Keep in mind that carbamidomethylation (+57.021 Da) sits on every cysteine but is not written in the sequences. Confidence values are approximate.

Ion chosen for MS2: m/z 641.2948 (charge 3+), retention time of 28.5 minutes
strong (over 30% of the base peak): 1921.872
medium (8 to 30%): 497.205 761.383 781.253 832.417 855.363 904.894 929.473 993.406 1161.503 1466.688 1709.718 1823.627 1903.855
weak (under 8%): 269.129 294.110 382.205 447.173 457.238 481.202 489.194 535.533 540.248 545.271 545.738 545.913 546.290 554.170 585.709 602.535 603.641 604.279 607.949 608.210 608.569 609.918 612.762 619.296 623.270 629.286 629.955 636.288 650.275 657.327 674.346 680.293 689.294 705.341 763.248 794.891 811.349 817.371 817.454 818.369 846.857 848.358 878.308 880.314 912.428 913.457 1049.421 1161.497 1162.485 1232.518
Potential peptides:
- IVY[+79.9663]GHLDDPASQEIER [99%]
Modifications: phosphorylation on Y3
Molecular formula: C80H125N22O31P
Calculated mass: 1920.8619 Da
Intensity explained: 61%
Bond coverage: 10 of 15
Observed mass: 1920.863 Da
Order not fixed by the main ion series: L6-D8, E13-R16
Fragment ions:
* 481.202 = HLDD internal
* 497.205 = b8++
* 545.738 = b9++
* 546.290 = y4
* 650.275 = b5
* 657.327 = y5-NH3
* 674.346 = y5
* 680.293 = b12-NH3++
* 705.341 = y12++
* 761.383 = y6
* 832.417 = y7
* 846.857 = y14-NH3++
* 855.363 = y14++
* 904.894 = y15++
* 912.428 = y8-NH3
* 929.473 = y8
* 993.406 = b8
* 1161.497 = b10
* 1466.688 = y13
* 1709.718 = y14
* 1921.872 = prec

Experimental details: Species: Homo sapiens. Conditions of this sample: strain: HEK293T; material: cell lysate; extract: TiO2 phosphopeptide enrichment. The proteins were cleaved with trypsin.